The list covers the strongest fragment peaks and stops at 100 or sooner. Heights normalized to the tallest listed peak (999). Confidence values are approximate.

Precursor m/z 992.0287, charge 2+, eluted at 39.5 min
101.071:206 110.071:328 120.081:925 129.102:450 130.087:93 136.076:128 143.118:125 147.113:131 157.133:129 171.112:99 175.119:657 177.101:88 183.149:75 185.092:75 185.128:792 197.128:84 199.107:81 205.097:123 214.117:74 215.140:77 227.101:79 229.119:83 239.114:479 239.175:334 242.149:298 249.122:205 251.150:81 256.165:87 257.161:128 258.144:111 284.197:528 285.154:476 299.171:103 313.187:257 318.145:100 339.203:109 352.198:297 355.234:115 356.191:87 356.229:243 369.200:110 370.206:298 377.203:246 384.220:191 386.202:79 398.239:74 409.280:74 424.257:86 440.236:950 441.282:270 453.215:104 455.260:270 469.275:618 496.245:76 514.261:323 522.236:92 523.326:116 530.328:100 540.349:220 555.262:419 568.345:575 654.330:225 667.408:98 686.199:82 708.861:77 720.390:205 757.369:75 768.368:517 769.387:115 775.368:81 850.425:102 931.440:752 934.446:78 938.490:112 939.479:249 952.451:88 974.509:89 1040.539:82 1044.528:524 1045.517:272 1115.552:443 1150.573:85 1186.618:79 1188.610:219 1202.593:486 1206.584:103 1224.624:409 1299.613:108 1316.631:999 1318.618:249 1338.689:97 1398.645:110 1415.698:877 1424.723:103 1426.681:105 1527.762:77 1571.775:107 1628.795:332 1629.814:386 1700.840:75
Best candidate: LAVAGGVVNSALYNVDAGHR - 0.99
Formula: C86H139N27O27 | Error: +4.8 ppm | Share of listed intensity explained: 57% | Measured neutral mass: 1982.043 Da | Order not shown by the fragments: L1-A2, G18-H19
Fragment annotation: 1316.631 y(12), 440.236 y(4), 1415.698 y(13), 185.128 b(2), 931.440 y(8), 175.119 y(1), 469.275 b(6), 568.345 b(7), 284.197 b(3), 1044.528 y(9), 768.368 y(7), 1202.593 y(11), 285.154 int(VAGG), 1115.552 y(10), 555.262 y(5), 1628.795 y(16), 110.071 H immonium, 370.206 int(GVVN), 242.149 int(AVA), 441.282 a(6), 313.187 int(VVN), 654.330 y(6), 540.349 a(7), 157.133 a(2), 136.076 Y immonium, 143.118 int(AV-CO), 355.234 b(4), 369.200 y(3), 1299.613 y(12)-NH3, 1571.775 y(15), 299.171 int(AVAG), 850.425 y(17)^2, 171.112 int(AV), 667.408 b(8), 256.165 int(GVV), 386.202 int(NSAL), 214.117 int(VN)

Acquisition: This sample is of Homo sapiens origin. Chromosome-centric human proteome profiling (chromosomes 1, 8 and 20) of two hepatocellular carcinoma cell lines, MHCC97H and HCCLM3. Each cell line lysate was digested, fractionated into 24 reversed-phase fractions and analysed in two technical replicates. Conditions of this sample: run type: fraction series; strain: HCCLM3; material: cells; health: hepatocellular carcinoma; method: Q Exactive, data-dependent LC-MS/MS. Method used for fragmentation: HCD.